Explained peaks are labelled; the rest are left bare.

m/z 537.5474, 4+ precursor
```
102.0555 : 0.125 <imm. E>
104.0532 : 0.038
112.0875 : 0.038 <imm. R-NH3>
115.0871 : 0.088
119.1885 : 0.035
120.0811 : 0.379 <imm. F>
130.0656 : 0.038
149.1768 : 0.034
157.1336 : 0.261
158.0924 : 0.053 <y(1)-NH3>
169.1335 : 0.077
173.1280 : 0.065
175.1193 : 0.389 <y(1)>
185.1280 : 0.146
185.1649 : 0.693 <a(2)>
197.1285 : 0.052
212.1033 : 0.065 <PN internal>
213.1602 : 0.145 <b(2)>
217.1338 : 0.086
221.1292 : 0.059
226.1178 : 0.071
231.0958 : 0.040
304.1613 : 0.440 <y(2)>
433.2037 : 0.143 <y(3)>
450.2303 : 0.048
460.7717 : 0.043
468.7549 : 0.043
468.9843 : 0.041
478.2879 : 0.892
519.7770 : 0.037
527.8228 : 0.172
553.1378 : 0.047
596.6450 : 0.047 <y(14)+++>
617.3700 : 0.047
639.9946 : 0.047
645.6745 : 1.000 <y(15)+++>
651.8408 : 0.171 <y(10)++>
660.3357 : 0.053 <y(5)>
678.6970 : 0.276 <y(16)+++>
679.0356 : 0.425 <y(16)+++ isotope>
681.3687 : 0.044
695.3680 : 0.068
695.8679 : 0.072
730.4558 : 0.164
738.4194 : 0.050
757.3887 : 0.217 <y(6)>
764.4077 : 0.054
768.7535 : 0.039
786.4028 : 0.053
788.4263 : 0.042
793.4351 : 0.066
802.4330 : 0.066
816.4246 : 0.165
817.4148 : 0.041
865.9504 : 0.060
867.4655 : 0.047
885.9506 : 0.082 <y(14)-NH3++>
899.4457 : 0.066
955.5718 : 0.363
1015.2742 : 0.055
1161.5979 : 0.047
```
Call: LVFTVREFRELPNIEER (prob. 99%)
Chemical formula: C97H155N27O28 | Calculated mass: 2146.1535 Da | Matched intensity: 54% | Protein match: Collagen alpha-3(VI) chain (COL6A3, P12111) | Position in protein: 1592-1608 | Taxon: Homo sapiens | Neutral mass: 2146.160 Da | Order taken from the database: T4-E7, F8-L11, N13-I14

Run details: Species sampled: Homo sapiens. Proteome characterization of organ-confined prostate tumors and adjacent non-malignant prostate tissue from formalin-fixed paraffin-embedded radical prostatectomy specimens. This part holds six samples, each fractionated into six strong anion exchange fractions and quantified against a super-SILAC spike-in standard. The sample: material: prostate tissue, FFPE radical prostatectomy; extract: whole cell protein extract, FASP digest; method: super-SILAC spike-in, SAX fractionation, Q Exactive. Digestion: trypsin. For these spectra the fragmentation method was HCD.